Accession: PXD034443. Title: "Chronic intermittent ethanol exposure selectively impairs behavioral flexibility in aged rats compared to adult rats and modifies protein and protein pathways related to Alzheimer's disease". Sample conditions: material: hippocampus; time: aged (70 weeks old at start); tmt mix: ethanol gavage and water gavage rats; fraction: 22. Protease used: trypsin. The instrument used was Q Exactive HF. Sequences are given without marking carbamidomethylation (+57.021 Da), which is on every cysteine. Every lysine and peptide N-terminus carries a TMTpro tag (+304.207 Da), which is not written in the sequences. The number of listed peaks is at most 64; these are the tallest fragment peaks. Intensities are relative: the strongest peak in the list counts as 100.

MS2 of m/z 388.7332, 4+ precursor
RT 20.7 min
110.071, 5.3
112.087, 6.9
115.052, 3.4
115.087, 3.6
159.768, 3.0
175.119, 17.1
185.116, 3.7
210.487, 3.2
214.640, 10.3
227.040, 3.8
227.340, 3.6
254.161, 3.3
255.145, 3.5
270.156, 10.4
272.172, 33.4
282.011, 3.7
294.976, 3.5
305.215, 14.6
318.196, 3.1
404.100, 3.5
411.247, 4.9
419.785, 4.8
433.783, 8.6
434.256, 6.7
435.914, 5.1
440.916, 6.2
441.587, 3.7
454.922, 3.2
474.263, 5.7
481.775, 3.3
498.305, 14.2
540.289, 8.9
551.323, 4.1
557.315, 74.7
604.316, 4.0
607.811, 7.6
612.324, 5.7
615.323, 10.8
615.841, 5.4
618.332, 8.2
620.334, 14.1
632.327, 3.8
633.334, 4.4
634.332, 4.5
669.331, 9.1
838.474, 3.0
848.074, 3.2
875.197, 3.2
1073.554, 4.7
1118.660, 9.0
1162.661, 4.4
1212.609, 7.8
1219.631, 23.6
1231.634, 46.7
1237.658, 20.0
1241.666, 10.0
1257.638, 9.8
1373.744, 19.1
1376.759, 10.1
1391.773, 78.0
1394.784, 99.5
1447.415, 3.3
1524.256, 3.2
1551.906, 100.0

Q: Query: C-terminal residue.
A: R, that is, arginine.

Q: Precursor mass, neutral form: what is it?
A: 1550.904 Da, found by subtracting 1.00728 from the m/z and multiplying the difference by 4.

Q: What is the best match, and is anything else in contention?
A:
  EKEERPR | 99%

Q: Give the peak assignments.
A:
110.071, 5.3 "unassigned"
112.087, 6.9 "Imm-R-NH3"
115.052, 3.4 "unassigned"
115.087, 3.6 "unassigned"
159.768, 3.0 "unassigned"
175.119, 17.1 "y(1)"
185.116, 3.7 "unassigned"
210.487, 3.2 "unassigned"
214.640, 10.3 "y(3)^2"
227.040, 3.8 "unassigned"
227.340, 3.6 "unassigned"
254.161, 3.3 "y(2)-H2O"
255.145, 3.5 "y(2)-NH3"
270.156, 10.4 "y(4)-H2O^2"
272.172, 33.4 "y(2)"
282.011, 3.7 "unassigned"
294.976, 3.5 "unassigned"
305.215, 14.6 "cleaved tag"
318.196, 3.1 "unassigned"
404.100, 3.5 "unassigned"
411.247, 4.9 "y(3)-NH3"
419.785, 4.8 "unassigned"
433.783, 8.6 "b(2)^2"
434.256, 6.7 "b(1)"
435.914, 5.1 "unassigned"
440.916, 6.2 "unassigned"
441.587, 3.7 "unassigned"
454.922, 3.2 "unassigned"
474.263, 5.7 "unassigned"
481.775, 3.3 "unassigned"
498.305, 14.2 "b(3)^2"
540.289, 8.9 "y(4)-NH3"
551.323, 4.1 "y(6)-NH3^2"
557.315, 74.7 "y(4)"
604.316, 4.0 "unassigned"
607.811, 7.6 "unassigned"
612.324, 5.7 "unassigned"
615.323, 10.8 "unassigned"
615.841, 5.4 "unassigned"
618.332, 8.2 "unassigned"
620.334, 14.1 "unassigned"
632.327, 3.8 "unassigned"
633.334, 4.4 "unassigned"
634.332, 4.5 "unassigned"
669.331, 9.1 "y(5)-NH3"
838.474, 3.0 "unassigned"
848.074, 3.2 "unassigned"
875.197, 3.2 "unassigned"
1073.554, 4.7 "unassigned"
1118.660, 9.0 "y(6)"
1162.661, 4.4 "unassigned"
1212.609, 7.8 "unassigned"
1219.631, 23.6 "unassigned"
1231.634, 46.7 "unassigned"
1237.658, 20.0 "unassigned"
1241.666, 10.0 "unassigned"
1257.638, 9.8 "unassigned"
1373.744, 19.1 "unassigned"
1376.759, 10.1 "unassigned"
1391.773, 78.0 "unassigned"
1394.784, 99.5 "unassigned"
1447.415, 3.3 "unassigned"
1524.256, 3.2 "unassigned"
1551.906, 100.0 "prec"

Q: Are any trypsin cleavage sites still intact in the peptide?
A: Cleavage did not occur after K2; the total is 1.

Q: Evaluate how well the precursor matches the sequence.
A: Theoretical m/z = 388.7329, thus error = +0.7 ppm.

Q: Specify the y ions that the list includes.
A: y1, y2, y3, y4 and y6.